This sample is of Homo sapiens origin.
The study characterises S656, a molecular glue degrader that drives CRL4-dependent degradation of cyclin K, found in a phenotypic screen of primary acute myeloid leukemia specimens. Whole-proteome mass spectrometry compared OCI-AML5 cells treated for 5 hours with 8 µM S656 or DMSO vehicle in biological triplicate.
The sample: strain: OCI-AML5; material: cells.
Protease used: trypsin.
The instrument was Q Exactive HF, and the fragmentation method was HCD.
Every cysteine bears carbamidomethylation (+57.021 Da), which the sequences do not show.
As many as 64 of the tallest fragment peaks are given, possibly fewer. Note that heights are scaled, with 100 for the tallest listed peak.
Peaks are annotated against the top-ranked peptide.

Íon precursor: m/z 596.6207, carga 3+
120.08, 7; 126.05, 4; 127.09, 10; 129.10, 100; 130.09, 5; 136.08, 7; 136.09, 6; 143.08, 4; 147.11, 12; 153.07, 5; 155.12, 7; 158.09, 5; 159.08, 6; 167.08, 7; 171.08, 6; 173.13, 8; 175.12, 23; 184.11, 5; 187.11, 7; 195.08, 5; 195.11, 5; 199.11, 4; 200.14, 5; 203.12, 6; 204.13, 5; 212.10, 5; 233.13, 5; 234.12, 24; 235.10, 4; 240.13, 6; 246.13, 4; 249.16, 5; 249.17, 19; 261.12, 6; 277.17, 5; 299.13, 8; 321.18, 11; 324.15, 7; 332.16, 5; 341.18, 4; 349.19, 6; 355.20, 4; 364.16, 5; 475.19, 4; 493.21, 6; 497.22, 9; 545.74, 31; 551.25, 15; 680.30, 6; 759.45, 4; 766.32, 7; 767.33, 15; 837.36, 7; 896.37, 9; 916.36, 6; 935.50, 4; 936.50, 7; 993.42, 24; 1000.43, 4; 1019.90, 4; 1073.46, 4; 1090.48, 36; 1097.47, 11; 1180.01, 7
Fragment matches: 175.12: y1 +R | 551.25: y5 | 680.30: y6 +E | 767.33: y7 +S | 896.37: y8 +E | 993.42: y9 +P | 497.22: y9 2+ | 1090.48: y10 +P | 545.74: y10 2+ | 212.10: b2 +(+26.02)-QG | 299.13: b3 +S | 158.09: y1-NH3 | 1073.46: y10-NH3 | 195.08: b2-NH3 | 341.18: b7-NH3 2+ | 127.09: a1 | 184.11: a2 | 324.15: internal PPE | 120.08: imm(F)
Peptide call: (+26.02)-QGSLSAKPPESEGFGDR
Estimated probability: 0.85
Other candidates: something unlisted [0.15]
Theoretical neutral mass: 1786.8486 Da | Matched intensity: 37% | Backbone bonds with an ion: 9 of 16 | Protein: Ankyrin repeat domain-containing protein 27 (ANKRD27, Q96NW4)